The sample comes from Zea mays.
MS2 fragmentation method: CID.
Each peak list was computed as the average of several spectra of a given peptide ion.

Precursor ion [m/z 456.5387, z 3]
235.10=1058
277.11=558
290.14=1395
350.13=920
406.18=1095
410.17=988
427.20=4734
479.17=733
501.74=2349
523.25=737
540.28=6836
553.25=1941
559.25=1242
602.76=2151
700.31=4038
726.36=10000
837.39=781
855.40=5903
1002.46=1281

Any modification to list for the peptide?
Modifications to report: none.

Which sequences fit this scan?
YSDFEWLHDR 99%

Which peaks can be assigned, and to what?
y5: 726.36
y4: 540.28
y6: 855.40
y3: 427.20
y7²⁺: 501.74
y9²⁺: 602.76
y2: 290.14
y7: 1002.46
y8²⁺: 559.25
y3-NH3: 410.17
internal SDF: 350.13
y6-H2O: 837.39
y4-NH3: 523.25
internal SDFE: 479.17
internal FE: 277.11